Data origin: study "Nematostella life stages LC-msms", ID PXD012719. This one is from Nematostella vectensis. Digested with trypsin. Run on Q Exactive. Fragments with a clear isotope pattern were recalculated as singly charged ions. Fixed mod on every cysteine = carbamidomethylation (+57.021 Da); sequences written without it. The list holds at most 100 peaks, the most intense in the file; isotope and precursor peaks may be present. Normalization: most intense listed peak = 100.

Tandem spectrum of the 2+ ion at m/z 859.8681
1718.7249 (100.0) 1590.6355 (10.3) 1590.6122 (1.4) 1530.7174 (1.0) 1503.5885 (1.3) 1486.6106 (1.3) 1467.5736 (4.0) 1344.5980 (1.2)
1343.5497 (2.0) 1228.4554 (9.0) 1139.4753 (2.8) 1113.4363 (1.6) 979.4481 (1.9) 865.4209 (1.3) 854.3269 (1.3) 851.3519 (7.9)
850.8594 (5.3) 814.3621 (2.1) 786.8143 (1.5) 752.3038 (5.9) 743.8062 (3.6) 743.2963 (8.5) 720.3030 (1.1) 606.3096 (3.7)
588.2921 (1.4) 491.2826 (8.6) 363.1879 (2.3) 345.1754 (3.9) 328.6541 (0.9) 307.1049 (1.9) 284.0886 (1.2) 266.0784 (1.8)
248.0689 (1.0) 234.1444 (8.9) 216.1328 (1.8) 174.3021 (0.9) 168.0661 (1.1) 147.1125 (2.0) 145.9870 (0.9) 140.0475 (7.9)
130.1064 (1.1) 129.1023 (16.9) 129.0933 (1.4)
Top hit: KSCGFCNCVDKESK
Certainty: confident, 99%
Elemental formula: C68H111N21O25S3
Mass error: -0.3 ppm
Backbone bonds with an ion: 11 of 13
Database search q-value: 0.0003
Taxon: Nematostella vectensis
Precursor neutral mass: 1717.722 Da
Order not shown by the fragments: G4-F5, C8-V9
Ions assigned:
m/z 129.1023: y1-H2O
m/z 130.1064: y1-H2O 13C
m/z 147.1125: y1
m/z 216.1328: b2
m/z 234.1444: y2
m/z 248.0689: internal SC
m/z 345.1754: y3-H2O
m/z 363.1879: y3
m/z 491.2826: y4
m/z 588.2921: y5-H2O
m/z 606.3096: y5
m/z 743.2963: b12++
m/z 752.3038: y12++
m/z 786.8143: b13++
m/z 850.8594: precursor-H2O++
m/z 851.3519: precursor-NH3++
m/z 854.3269: b7
m/z 865.4209: y7
m/z 979.4481: y8
m/z 1113.4363: b9
m/z 1139.4753: y9
m/z 1228.4554: b10
m/z 1343.5497: y11
m/z 1467.5736: b12-H2O
m/z 1503.5885: y12
m/z 1590.6355: y13
m/z 1718.7249: precursor